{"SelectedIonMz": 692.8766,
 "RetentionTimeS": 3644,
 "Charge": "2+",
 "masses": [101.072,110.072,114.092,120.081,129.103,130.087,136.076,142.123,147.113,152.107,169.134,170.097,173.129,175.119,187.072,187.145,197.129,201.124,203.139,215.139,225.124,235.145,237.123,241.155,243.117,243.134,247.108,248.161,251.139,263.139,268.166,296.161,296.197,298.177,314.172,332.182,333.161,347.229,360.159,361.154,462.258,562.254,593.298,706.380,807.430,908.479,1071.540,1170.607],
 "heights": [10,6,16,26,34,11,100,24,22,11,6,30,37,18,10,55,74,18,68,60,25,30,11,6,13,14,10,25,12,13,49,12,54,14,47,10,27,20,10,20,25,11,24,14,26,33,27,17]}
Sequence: LTVYTTLMDVTK, probability 0.99
Mods: none | Elemental formula: C62H105N13O20S | Theoretical neutral mass: 1383.7320 Da | Matched intensity: 59% | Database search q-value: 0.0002 | Precursor neutral mass: 1383.739 Da
Assignments:
147.113: y1
248.161: y2
347.229: y3
462.258: y4
593.298: y5
706.380: y6
807.430: y7
908.479: y8
1071.540: y9
1170.607: y10
215.139: b2
129.103: y1-H2O
130.087: y1-NH3
197.129: b2-H2O
296.197: b3-H2O
187.145: a2
173.129: internal-TV-CO
201.124: internal-TV
235.145: internal-VY-CO
263.139: internal-VY
360.159: internal-LMD
136.076: Imm-Y

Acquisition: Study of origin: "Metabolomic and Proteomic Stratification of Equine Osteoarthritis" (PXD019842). The sample was prepared from Equus caballus. Conditions of this sample: material: synovial fluid; extract: ProteoMiner depleted. enzyme=trypsin. Which instrument? Q Exactive.